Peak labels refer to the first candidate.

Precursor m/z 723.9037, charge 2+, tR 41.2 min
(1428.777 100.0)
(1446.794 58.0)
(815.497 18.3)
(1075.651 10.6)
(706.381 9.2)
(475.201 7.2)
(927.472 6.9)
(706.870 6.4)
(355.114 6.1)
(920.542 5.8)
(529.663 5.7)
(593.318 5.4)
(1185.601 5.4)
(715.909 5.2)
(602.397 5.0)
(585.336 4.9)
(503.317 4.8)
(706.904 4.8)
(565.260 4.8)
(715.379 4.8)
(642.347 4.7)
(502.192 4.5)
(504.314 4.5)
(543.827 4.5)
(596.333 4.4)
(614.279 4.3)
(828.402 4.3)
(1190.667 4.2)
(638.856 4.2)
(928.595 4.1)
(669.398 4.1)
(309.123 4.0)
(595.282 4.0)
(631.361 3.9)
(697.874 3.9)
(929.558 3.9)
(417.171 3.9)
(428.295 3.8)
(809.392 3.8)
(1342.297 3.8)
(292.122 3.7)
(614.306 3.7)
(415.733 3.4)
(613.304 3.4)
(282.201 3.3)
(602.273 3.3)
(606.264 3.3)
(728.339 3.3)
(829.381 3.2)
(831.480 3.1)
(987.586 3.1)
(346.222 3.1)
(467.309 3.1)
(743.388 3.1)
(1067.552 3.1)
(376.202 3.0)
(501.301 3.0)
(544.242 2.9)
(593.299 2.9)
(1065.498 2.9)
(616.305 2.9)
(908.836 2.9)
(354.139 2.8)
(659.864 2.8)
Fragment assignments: y4 503.32; y5 +V 602.40; y7 +NV 815.50; y8 +L 928.60; y9 +F 1075.65; y10 +D 1190.67; y11++ +A 631.36; y12++ +G 659.86; b4-H2O 354.14; b5-NH3 502.19; b6-H2O 614.31; b7-H2O 728.34; b8-NH3 828.40; b9-NH3 927.47; b12-NH3++ 642.35; p-NH3++ 715.38; p 1446.79
Best hit: QGADFLNVVKQ[Deamidated]VK (0.80)

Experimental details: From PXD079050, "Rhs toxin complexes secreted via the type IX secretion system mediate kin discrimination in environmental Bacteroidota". Sample source (organism): Chryseobacterium nematophagum. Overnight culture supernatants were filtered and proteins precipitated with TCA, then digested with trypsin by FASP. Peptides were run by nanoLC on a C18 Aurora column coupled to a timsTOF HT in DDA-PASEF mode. Conditions of this sample: material: culture supernatant (secreted proteins); time: overnight culture; extract: TCA precipitation. The proteins were cleaved with trypsin. Mass spectrometer: timsTOF HT.